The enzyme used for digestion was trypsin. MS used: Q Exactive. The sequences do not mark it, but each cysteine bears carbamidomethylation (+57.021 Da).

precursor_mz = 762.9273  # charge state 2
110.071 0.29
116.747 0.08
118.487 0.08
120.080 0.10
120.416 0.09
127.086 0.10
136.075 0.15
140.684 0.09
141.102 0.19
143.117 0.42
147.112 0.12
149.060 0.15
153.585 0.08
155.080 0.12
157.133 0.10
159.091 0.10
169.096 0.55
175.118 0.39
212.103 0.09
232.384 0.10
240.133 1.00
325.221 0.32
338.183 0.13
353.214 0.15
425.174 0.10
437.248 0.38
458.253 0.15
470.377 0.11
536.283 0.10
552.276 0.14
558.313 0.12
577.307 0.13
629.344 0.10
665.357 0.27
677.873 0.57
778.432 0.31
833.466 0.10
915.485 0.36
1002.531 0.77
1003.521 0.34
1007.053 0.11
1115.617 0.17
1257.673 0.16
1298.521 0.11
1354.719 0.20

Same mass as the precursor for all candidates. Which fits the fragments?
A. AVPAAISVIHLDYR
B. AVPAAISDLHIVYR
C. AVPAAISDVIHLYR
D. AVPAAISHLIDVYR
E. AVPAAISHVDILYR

Option D. b and y ions with a match: 9 for A, 10 for B, 9 for C, 13 for D and 10 for E.

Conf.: 0.99
What each peak is: 175.118 y(1), 338.183 y(2), 437.248 y(3), 552.276 y(4), 665.357 y(5), 778.432 y(6), 915.485 y(7), 458.253 y(7) 2+, 1002.531 y(8), 1115.617 y(9), 558.313 y(9) 2+, 1257.673 y(11), 629.344 y(11) 2+, 1354.719 y(12), 677.873 y(12) 2+, 143.117 a(2), 141.102 internal-PA-CO, 169.096 internal-PA, 240.133 internal-PAA, 353.214 internal-PAAI, 577.307 internal-PAAISH, 110.071 imm H, 136.075 imm Y